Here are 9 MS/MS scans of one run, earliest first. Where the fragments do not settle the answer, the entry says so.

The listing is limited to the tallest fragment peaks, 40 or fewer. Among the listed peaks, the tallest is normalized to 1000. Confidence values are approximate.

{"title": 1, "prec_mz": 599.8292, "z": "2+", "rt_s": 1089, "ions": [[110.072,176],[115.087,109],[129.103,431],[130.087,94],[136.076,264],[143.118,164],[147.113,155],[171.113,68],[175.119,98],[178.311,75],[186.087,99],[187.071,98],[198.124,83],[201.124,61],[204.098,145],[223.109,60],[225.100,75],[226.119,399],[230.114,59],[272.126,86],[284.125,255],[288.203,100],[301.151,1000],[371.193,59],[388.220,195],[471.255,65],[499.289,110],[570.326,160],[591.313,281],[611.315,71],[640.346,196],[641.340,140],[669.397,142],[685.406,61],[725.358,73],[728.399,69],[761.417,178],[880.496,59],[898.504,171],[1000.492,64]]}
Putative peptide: GIKD[Carbamidomethyl]VVTQPQG
P(correct): 0.45
Could also be: GIK[Carbamidomethyl]DVVTQPQG, 0.20; [Carbamidomethyl]-GIKDVVTQPQG, 0.05
Peaks accounted for (top candidate): 143.118 a2; 171.113 b2; 186.087 y2-18; 187.071 y2-17; 198.124 internal-QP-28; 201.124 internal-VT; 204.098 y2; 226.119 internal-QP; 230.114 internal-TQ; 272.126 internal-D[Carbamidomethyl]V; 284.125 y3-17; 301.151 y3; 371.193 internal-D[Carbamidomethyl]VV; 471.255 b4; 499.289 internal-KD[Carbamidomethyl]VV; 570.326 b5; 591.313 p-17(2+); 611.315 y6-18; 669.397 b6; 728.399 y7; 880.496 b8-18; 898.504 b8

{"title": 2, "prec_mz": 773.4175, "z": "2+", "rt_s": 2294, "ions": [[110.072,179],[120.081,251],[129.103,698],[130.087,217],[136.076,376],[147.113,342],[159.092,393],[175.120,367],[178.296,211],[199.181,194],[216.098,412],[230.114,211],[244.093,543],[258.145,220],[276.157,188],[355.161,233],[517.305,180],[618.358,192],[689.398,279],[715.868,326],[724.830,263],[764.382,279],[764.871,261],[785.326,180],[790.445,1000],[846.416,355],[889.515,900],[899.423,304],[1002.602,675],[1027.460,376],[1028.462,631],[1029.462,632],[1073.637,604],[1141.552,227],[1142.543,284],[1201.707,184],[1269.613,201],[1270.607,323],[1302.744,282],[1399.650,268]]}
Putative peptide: GE[Carbamidomethyl]TQALVTATLGTAR
P(correct): 0.60
Could also be: [Carbamidomethyl]-GETQALVTATLGTAR, 0.10
Peaks accounted for (top candidate): 175.120 y1; 216.098 a2; 230.114 internal-GTA; 244.093 b2; 618.358 y6; 689.398 y7; 790.445 y8; 889.515 y9; 1002.602 y10; 1073.637 y11; 1302.744 y13

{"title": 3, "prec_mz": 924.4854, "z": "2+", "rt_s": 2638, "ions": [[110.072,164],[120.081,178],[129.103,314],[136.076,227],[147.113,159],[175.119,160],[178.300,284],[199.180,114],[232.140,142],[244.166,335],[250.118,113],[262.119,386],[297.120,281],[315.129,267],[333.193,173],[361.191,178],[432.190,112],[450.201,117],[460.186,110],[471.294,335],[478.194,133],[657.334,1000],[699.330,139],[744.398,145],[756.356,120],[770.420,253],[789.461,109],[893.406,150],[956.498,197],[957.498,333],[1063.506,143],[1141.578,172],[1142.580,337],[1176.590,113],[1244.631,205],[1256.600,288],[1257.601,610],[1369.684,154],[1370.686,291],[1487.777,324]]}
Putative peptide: GFGVPTLIAVH[Carbamidomethyl]PENDPK
P(correct): 0.40
Could also be: GFGVPTLIAVHPEND[Carbamidomethyl]PK, 0.20; GFGVPTLIAVHPE[Carbamidomethyl]NDPK, 0.10
Peaks accounted for (top candidate): 110.072 imm H; 120.081 imm F; 129.103 y1-18; 147.113 y1; 244.166 y2; 262.119 b3; 333.193 a4; 361.191 b4; 699.330 y6; 744.398 y13(2+); 893.406 y7; 1063.506 y9; 1176.590 y10; 1487.777 y13

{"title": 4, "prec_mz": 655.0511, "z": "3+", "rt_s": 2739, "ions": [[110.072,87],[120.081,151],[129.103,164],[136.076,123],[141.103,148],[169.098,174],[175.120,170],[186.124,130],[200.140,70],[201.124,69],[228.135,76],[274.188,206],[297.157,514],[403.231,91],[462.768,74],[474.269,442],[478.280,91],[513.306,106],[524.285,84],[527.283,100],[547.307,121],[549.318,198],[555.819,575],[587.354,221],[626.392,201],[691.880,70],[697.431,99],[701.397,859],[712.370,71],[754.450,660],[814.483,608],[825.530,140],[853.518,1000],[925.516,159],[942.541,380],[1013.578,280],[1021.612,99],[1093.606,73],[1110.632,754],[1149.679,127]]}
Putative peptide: KVVAN[Deamidated]IAGVPAQINIAEVR
P(correct): 0.95
Theoretical neutral mass: 1962.1262 Da
Mass error: +2.7 ppm
Peaks accounted for: 141.103 internal-PA-28; 169.098 internal-PA; 175.120 y1; 200.140 internal-IN-28; 228.135 internal-IN; 274.188 y2; 297.157 internal-PAQ; 403.231 y3; 462.768 y8-18(2+); 474.269 y4; 513.306 b5; 524.285 internal-PAQIN; 547.307 y10-17(2+); 555.819 y10(2+); 587.354 y5; 626.392 b6; 697.431 b7; 701.397 y6; 754.450 b8; 814.483 y7; 853.518 b9; 925.516 y8-17; 942.541 y8; 1013.578 y9; 1021.612 b11; 1093.606 y10-17; 1110.632 y10

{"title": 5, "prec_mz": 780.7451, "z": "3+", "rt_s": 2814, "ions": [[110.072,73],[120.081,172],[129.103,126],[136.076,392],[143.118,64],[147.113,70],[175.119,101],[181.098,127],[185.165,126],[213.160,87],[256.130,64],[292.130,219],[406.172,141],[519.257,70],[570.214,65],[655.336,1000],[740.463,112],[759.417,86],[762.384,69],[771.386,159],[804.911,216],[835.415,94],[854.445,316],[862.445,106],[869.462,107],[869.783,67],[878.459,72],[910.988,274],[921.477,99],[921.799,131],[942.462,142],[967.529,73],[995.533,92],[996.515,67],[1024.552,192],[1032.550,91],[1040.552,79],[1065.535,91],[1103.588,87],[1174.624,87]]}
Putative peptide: YQNLLVAIDPNQDDQPALRR isolated at M+1
P(correct): 0.90
Theoretical neutral mass: 2338.2030 Da
Peaks accounted for: 136.076 imm Y; 175.119 y1; 185.165 internal-LV-28; 213.160 internal-LV; 292.130 b2; 406.172 b3; 519.257 b4; 570.214 internal-PNQDD; 655.336 y11(2+); 804.911 y14(2+); 854.445 y15(2+); 910.988 y16(2+); 967.529 y17(2+); 1024.552 y18(2+)

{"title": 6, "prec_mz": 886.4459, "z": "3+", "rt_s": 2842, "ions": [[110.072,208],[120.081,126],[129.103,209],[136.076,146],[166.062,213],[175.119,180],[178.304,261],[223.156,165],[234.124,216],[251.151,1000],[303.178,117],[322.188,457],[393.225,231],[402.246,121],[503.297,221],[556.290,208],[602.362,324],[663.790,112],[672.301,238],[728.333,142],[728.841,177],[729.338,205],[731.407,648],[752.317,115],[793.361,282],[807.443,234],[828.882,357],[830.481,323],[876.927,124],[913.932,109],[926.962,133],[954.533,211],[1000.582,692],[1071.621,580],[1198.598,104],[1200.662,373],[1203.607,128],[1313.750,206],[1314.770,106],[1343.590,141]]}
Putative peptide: LHAAYGDKDNEELEALGVEVTVAGR isolated at M+1
P(correct): 0.99
Theoretical neutral mass: 2655.3140 Da
Peaks accounted for: 110.072 imm H; 136.076 imm Y; 175.119 y1; 223.156 a2; 251.151 b2; 303.178 y3; 322.188 b3; 393.225 b4; 402.246 y4; 503.297 y5; 556.290 b5; 602.362 y6; 663.790 b12-17(2+); 672.301 b12(2+); 728.333 b7; 728.841 b13(2+); 729.338 b13(2+) M+1; 731.407 y7; 793.361 b14(2+); 828.882 b15(2+); 830.481 y8; 913.932 b17(2+); 1000.582 y10; 1071.621 y11; 1200.662 y12; 1203.607 y23(2+); 1313.750 y13; 1343.590 b12

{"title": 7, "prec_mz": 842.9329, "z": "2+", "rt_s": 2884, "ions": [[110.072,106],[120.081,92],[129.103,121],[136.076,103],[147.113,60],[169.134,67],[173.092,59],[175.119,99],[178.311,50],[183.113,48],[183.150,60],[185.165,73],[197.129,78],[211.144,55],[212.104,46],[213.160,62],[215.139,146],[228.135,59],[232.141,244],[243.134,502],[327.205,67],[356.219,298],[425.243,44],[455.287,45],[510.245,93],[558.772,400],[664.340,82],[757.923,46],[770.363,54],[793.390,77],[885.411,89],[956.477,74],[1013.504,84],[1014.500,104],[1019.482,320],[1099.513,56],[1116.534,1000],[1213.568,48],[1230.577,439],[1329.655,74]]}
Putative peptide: none found

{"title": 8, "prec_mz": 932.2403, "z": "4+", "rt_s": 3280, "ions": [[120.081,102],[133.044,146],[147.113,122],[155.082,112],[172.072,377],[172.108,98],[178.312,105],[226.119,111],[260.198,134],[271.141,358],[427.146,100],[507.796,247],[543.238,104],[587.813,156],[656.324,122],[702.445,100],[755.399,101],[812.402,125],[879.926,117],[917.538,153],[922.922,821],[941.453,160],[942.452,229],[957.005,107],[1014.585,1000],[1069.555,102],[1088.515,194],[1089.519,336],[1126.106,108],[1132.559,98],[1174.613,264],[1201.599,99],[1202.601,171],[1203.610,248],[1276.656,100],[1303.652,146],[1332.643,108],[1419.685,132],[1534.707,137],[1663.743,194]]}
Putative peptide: unknown

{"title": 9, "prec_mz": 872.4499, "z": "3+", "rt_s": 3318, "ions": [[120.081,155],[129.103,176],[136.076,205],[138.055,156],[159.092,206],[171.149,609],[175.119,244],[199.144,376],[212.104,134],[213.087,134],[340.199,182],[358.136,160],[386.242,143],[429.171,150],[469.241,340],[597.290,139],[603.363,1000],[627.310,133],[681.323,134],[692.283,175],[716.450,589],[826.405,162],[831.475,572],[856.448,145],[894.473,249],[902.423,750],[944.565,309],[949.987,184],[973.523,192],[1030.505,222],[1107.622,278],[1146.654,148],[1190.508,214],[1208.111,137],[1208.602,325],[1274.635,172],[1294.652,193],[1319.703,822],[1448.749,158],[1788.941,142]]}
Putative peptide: VVN[Deamidated]DPTAQPNKEPDYLDIPAFLR isolated at M+2
P(correct): 0.75
Could also be: VVNDPTAQ[Deamidated]PNKEPDYLDIPAFLR isolated at M+2, 0.15
Peaks accounted for (top candidate): 120.081 imm F; 136.076 imm Y; 171.149 a2; 175.119 y1; 199.144 b2; 212.104 internal-PN; 213.087 internal-DP; 340.199 internal-PNK; 469.241 internal-PNKE; 603.363 y5; 627.310 b6; 681.323 internal-PNKEPD; 716.450 y6; 826.405 b8; 831.475 y7; 894.473 y15(2+); 944.565 y8; 949.987 y16-17(2+); 1107.622 y9; 1208.111 y21(2+); 1208.602 y21(2+) M+1; 1294.652 b12; 1319.703 y11; 1448.749 y12

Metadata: Digestion was done with trypsin. Fragmentation was carried out by HCD, with Orbitrap Fusion Lumos as the instrument.